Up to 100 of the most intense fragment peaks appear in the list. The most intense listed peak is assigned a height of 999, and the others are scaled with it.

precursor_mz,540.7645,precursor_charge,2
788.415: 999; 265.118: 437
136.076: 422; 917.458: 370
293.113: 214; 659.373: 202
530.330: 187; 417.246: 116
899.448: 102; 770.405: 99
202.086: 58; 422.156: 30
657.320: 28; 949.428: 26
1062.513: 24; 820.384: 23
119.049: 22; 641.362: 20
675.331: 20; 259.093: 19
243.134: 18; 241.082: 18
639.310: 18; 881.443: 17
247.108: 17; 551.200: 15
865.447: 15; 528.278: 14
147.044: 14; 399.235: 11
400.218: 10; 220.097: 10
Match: YEEEIREL (65%); or YEEELREL (35%)
The I/L forms fit the peaks equally well.
Precursor neutral mass: 1079.514 Da
Matched peaks under the best match: {"417.246": "y3", "530.330": "y4", "659.373": "y5", "788.415": "y6", "917.458": "y7", "293.113": "b2", "422.156": "b3", "551.200": "b4", "820.384": "b6", "949.428": "b7", "243.134": "y2-H2O", "399.235": "y3-H2O", "400.218": "y3-NH3", "641.362": "y5-H2O", "770.405": "y6-H2O", "899.448": "y7-H2O", "265.118": "a2", "241.082": "int EE-H2O", "259.093": "int EE", "528.278": "int EEIR", "136.076": "imm Y"}

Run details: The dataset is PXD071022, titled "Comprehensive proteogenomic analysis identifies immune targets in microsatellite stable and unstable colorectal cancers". Organism of origin: Homo sapiens. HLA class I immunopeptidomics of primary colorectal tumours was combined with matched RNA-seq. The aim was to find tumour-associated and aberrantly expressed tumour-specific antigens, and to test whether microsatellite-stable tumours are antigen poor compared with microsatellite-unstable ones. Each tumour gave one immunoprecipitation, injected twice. Conditions of this sample: material: primary tumor tissue (large intestine); clinical group: colorectal adenocarcinoma; extract: HLA class I peptides (W6/32 immunoprecipitation). The experiment did not involve protease digestion of the sample. Spectra from Orbitrap Ascend.